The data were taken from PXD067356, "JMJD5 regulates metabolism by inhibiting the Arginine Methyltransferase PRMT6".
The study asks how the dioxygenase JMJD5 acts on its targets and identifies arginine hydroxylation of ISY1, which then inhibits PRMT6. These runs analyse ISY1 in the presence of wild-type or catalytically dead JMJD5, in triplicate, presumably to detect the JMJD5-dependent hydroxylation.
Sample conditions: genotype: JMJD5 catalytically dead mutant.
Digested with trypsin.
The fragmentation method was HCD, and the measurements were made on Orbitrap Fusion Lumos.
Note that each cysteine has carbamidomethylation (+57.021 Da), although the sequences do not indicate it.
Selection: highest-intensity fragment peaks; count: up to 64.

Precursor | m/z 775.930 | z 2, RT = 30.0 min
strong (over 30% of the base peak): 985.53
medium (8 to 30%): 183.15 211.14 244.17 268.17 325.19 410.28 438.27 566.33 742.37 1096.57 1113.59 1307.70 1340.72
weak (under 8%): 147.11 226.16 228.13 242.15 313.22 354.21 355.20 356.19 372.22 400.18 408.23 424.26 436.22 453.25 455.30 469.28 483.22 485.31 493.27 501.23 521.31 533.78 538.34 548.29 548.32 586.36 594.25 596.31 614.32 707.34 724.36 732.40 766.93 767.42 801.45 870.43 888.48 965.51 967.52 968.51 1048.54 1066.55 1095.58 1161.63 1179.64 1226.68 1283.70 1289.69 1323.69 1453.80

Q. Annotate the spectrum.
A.
mz,ion
985.53,y(9)
1340.72,y(13)
244.17,y(2)
566.33,b(6)
1113.59,y(10)
183.15,a(2)
325.19,b(4)
410.28,a(5)
438.27,b(5)
1096.57,y(10)-NH3
211.14,b(2)
1307.70,b(13)
268.17,b(3)
372.22,y(3)
1283.70,y(12)
355.20,y(3)-NH3
354.21,y(3)-H2O
1095.58,y(10)-H2O
228.13,internal LGG
888.48,y(8)
1226.68,y(11)
767.42,precursor-NH3++
356.19,internal GGIQ
538.34,a(6)
1179.64,b(12)
226.16,y(2)-H2O
1066.55,b(11)
586.36,y(5)
801.45,y(7)
1048.54,b(11)-H2O
1453.80,y(14)
766.93,precursor-H2O++
968.51,y(9)-NH3
614.32,internal PSSQTI
967.52,y(9)-H2O
485.31,y(4)
548.29,y(10)-H2O++
242.15,internal IQ
965.51,b(10)
1161.63,b(12)-H2O
400.18,internal QPSS
548.32,b(6)-H2O
501.23,internal PSSQT
1323.69,y(13)-NH3
1289.69,b(13)-H2O
147.11,y(1)
732.40,b(8)-H2O
493.27,y(9)++

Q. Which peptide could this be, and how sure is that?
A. PLGGIQPSSQTIQPK
Certainty: 0.99

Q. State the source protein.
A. Cyclin-dependent kinase 13 (CDK13, Q14004, Homo sapiens), residues 1155 to 1169.